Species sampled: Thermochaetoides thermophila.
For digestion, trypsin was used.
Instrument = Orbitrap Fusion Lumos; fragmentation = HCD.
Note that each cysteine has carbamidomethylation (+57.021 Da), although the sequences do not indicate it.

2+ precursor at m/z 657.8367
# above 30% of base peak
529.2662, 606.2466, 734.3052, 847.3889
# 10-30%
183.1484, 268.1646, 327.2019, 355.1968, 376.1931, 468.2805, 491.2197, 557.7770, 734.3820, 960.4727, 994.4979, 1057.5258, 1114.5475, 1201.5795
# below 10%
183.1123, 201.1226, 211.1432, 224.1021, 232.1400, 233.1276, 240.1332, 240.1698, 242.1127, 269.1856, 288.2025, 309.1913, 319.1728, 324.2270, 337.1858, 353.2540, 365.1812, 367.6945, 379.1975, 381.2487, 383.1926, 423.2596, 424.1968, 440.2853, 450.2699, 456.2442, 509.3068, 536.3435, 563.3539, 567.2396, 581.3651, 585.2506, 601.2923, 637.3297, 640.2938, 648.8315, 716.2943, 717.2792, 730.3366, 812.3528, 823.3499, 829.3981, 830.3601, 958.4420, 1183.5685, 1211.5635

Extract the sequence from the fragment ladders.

Precursor: m/z 657.8367; charge: 2+; neutral mass: 1313.659 Da.

y series, C-terminal residue first, counted from water plus a proton (19.018):
y2 232.1400: +213.1222 = a gap that fits G + R, or N + V (order open)
y3 319.1728: +87.0328 = S
y4 376.1931: +57.0203 = G
y5 491.2197: +115.0266 = D
y6 606.2466: +115.0269 = D
y7 734.3052: +128.0586 = Q
y8 847.3889: +113.0837 = L/I
y9 960.4727: +113.0838 = L/I
y10 1057.5258: +97.0531 = P
y11 1114.5475: +57.0217 = G
y12 1201.5795: +87.0320 = S
How far from the last y ion to MH+? 113.09 = L/I

b ladder as read from the N-terminus, with a proton (1.007) as the base:
b2 201.1226: +200.1153 = a gap that fits L/I + S, or T + V (order open)
b4 355.1968: +154.0742 = a gap that fits G + P (order open)
b5 468.2805: +113.0837 = L/I
b6 581.3651: +113.0846 = L/I

Reading, N- to C-terminus: LSGPLLQDDGS[213.1222 Da] (unresolved stretches are given as masses). Read L as L or I.

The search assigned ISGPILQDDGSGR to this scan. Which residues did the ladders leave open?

Gap 213.1222 -> GR (213.123)
Whole peptide: calculated 1313.658 Da, measured 1313.659.

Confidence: 99%
What each peak is:
  183.1123 b2-18
  183.1484 internal PI-28
  201.1226 b2
  211.1432 internal PI
  224.1021 internal SGP-18
  232.1400 y2
  240.1332 b3-18
  242.1127 internal SGP
  268.1646 internal GPI
  319.1728 y3
  324.2270 internal PIL
  327.2019 a4
  337.1858 b4-18
  355.1968 b4
  376.1931 y4
  381.2487 internal GPIL
  424.1968 y8^2+
  440.2853 a5
  450.2699 b5-18
  468.2805 b5
  491.2197 y5
  529.2662 y10^2+
  557.7770 y11^2+
  563.3539 b6-18
  581.3651 b6
  601.2923 y12^2+
  606.2466 y6
  648.8315 parent-18^2+
  716.2943 y7-18
  717.2792 y7-17
  734.3052 y7
  830.3601 y8-17
  847.3889 y8
  960.4727 y9
  1057.5258 y10
  1114.5475 y11
  1183.5685 y12-18
  1201.5795 y12